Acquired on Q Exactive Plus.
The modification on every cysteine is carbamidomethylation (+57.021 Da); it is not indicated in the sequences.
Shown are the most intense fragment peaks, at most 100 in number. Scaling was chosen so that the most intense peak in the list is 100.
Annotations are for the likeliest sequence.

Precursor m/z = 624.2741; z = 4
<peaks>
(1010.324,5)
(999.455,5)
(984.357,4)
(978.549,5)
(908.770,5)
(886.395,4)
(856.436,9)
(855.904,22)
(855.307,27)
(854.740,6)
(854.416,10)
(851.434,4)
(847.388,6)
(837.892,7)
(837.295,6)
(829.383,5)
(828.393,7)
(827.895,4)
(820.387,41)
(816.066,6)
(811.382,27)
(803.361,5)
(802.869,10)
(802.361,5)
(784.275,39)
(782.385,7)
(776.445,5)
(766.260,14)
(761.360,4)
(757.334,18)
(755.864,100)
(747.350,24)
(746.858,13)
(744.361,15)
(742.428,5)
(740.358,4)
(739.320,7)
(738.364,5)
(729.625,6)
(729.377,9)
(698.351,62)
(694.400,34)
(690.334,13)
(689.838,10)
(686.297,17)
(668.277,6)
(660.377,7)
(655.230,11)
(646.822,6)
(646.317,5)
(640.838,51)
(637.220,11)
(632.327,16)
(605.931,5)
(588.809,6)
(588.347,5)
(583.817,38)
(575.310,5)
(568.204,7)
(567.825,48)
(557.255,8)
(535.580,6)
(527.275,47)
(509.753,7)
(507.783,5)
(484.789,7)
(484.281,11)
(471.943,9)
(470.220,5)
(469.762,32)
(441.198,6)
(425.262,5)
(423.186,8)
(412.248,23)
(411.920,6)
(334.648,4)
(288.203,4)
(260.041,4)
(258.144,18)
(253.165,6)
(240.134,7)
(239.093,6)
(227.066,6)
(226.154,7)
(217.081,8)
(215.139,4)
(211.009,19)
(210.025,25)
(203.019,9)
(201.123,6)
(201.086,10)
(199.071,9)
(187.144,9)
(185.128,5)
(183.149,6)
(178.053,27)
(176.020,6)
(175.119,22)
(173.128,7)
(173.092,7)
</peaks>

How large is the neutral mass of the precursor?
It is 2493.067 Da, since (m/z − 1.00728) × 4 gives that value.

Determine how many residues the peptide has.
Length: 20 residues.

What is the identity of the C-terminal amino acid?
R, that is, arginine.

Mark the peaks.
173.092 [int(EA-CO)]; 175.119 [y1]; 199.071 [int(ES-H2O)]; 201.086 [int(EA)]; 217.081 [int(ES)]; 240.134 [b2-H2O]; 258.144 [b2]; 288.203 [y2]; 412.248 [y6++]; 425.262 [y3]; 469.762 [y7++]; 470.220 [b4-H3PO4]; 527.275 [y8++]; 557.255 [b5-H3PO4]; 568.204 [b4]; 583.817 [y9++]; 632.327 [y10-NH3++]; 637.220 [b5-H2O]; 640.838 [y10++]; 655.230 [b5]; 686.297 [b6-H3PO4]; 689.838 [y11-NH3++]; 690.334 [y11-NH3++ 13C]; 698.351 [y11++]; 746.858 [y12-H2O++]; 747.350 [y12-NH3++]; 755.864 [y12++]; 757.334 [b7-H3PO4]; 766.260 [b6-H2O]; 784.275 [b6]; 811.382 [y13-H2O++]; 820.387 [y13++]; 837.295 [b7-H2O]; 847.388 [y14-NH3++]; 855.307 [b7]; 855.904 [y14++]; 984.357 [b8]

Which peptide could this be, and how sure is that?
- KET[+79.9663]ESEAEDDNLDDLERHLR (90%)
- KETES[+79.9663]EAEDDNLDDLERHLR (10%)
The fragments leave the site open.

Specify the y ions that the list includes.
y1, y2, y3, y6, y7, y8, y9, y10, y11, y12, y13 and y14.

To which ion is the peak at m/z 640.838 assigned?
mz=640.838; ion=y10++; description=the last 10 residues (NLDDLERHLR), charge 2+